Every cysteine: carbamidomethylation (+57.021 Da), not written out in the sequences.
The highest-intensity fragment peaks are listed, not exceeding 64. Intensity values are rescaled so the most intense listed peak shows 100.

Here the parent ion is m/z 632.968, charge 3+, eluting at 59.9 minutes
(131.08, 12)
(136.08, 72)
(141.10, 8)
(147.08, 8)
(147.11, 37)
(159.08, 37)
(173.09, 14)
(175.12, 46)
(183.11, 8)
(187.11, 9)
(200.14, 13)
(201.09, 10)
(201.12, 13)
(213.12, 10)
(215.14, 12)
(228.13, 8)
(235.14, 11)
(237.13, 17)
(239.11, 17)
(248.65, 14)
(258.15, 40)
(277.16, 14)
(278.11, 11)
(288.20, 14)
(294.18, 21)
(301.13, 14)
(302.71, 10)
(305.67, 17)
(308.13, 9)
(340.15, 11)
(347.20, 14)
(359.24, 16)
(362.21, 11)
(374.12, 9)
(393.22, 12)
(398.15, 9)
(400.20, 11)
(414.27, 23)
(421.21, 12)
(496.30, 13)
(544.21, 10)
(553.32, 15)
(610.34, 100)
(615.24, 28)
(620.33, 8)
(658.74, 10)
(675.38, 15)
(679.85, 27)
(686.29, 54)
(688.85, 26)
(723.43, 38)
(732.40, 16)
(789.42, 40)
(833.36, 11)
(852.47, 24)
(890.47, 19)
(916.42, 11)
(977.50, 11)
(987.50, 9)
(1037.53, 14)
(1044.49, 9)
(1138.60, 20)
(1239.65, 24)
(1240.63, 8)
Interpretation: HYDQAAFSSTGGNTIATR - almost certain
PTMs: none
Formula: C80H121N25O29
Calculated mass: 1895.8762 Da
Bonds covered: 12 of 17
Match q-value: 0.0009
Protein: Zinc metalloproteinase nas-34 (hch-1, Q21059)
Location: 277-294
Taxon: Caenorhabditis elegans
Identified fragments:
Imm-Y	136.08
b6	686.29
y1	175.12
y8	789.42
b5	615.24
y9	890.47
y7	732.40
y6	675.38
y3	347.20
b2	301.13
y10	977.50
b7	833.36
b4	544.21
b3-H2O	398.15
b5^2	308.13

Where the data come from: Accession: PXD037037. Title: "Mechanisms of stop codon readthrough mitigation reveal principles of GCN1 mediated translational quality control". Species listed for the study: Caenorhabditis elegans and Homo sapiens. Cleaved with trypsin. The instrument was Q Exactive HF, and the fragmentation method was HCD.